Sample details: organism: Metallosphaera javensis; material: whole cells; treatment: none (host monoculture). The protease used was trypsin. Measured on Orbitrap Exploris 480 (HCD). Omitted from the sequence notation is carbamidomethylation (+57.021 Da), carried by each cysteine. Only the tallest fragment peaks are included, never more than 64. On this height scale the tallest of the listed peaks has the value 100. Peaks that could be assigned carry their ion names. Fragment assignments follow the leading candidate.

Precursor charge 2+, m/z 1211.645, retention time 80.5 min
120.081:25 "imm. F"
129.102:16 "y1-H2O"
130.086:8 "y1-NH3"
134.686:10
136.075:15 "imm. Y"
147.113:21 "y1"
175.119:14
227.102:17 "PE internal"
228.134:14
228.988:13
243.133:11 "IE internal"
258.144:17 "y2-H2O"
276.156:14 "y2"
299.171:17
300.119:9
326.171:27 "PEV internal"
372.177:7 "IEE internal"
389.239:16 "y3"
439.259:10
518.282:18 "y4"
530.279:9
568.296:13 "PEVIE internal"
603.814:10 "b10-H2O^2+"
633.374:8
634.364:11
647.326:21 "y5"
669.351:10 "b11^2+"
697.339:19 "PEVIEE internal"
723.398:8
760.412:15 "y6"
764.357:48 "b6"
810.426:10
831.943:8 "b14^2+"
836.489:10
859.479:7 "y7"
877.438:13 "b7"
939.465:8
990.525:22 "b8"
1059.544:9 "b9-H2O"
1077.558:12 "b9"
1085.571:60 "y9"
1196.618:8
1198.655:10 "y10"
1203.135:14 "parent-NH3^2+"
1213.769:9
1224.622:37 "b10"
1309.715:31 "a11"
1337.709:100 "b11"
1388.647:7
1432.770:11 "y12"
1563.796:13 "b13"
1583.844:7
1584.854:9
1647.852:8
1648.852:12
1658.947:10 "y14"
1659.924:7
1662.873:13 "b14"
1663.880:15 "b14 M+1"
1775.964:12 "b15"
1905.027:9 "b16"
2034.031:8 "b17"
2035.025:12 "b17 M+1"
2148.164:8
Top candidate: RETVYDIISFIPEVIEELEK - confident
Formula: C111H176N24O36
Theoretical neutral mass: 2421.2679 Da
Share of listed intensity explained: 78%
Bond coverage: 13 of 19
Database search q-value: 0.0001
Observed mass: 2421.275 Da
Residues the ladder does not order: R1-D6, P12-E13